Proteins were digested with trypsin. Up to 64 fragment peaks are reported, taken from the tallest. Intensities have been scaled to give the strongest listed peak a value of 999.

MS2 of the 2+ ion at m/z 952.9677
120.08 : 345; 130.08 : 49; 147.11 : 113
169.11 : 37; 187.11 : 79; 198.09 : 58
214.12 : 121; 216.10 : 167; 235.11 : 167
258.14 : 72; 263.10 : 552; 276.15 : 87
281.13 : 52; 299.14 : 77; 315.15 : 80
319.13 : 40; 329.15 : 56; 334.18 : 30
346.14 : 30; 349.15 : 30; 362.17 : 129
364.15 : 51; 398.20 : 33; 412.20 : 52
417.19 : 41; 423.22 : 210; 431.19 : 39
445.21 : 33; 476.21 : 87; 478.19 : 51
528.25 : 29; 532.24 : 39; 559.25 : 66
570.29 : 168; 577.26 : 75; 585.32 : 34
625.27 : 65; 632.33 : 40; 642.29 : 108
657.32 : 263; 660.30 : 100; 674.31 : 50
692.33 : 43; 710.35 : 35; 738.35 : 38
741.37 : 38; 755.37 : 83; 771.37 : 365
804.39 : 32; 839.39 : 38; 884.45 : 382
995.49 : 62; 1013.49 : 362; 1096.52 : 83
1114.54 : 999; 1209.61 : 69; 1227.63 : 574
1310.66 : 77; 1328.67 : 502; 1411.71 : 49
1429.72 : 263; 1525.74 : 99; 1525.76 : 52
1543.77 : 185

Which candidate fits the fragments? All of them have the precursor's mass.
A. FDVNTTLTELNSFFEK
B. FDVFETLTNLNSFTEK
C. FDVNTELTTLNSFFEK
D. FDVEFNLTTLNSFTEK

A
In terms of matched b and y ions, the counts are 17 for A, 5 for B, 14 for C and 5 for D.

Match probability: 99%
Assignments: imm(F) = 120.08; y1 = 147.11; internal NT-H2O = 198.09; internal VN = 214.12; internal NT = 216.10; a2 = 235.11; y2-H2O = 258.14; b2 = 263.10; y2 = 276.15; internal DVN = 329.15; a3 = 334.18; internal NSF = 349.15; b3 = 362.17; y3 = 423.22; b4 = 476.21; b5-H2O = 559.25; y4 = 570.29; b5 = 577.26; y5 = 657.32; b6-H2O = 660.30; y6 = 771.37; y7 = 884.45; y8-H2O = 995.49; y8 = 1013.49; y9-H2O = 1096.52; y9 = 1114.54; y10-H2O = 1209.61; y10 = 1227.63; y11-H2O = 1310.66; y11 = 1328.67; y12-H2O = 1411.71; y12 = 1429.72; y13-H2O = 1525.76; y13 = 1543.77